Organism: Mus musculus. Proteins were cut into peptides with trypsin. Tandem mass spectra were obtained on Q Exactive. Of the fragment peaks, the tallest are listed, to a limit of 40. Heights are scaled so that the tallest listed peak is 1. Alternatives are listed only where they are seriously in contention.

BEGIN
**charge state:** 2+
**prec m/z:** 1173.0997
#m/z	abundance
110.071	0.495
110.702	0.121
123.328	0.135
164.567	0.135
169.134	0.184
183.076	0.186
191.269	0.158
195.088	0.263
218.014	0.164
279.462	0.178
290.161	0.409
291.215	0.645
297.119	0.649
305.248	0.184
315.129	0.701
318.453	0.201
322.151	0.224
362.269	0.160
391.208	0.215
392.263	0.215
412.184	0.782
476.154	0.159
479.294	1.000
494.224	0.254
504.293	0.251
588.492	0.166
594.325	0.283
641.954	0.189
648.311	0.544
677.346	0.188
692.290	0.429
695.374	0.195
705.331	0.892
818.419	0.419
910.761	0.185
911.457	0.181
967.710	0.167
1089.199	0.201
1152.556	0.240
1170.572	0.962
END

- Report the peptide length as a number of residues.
  Length: 21 residues.

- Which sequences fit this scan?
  {"(+42.01)-GTNPVHGLPFLPGSSFTDSTK(+144.10)": 0.99}

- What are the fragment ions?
  110.07 H immonium, 183.08 b2-H2O, 195.09 int. HG, 291.22 y1, 297.12 b3-H2O, 315.13 b3, 391.21 int. PVHG, 392.26 y2, 412.18 b4, 479.29 y3, 494.22 b5-NH3, 504.29 int. PVHGL, 594.33 y4, 648.31 b6, 695.37 y5, 705.33 b7, 818.42 b8, 911.46 y7-H2O, 1152.56 y10-H2O, 1170.57 y10

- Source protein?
  EF-hand domain-containing protein 1 (Efhc1, Q9D9T8), residues 2 to 22.

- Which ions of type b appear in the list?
  b3, b4, b6, b7 and b8.

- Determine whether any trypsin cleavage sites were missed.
  None present.

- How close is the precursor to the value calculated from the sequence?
  The deviation from the calculated m/z of 1173.0983 is +1.2 ppm.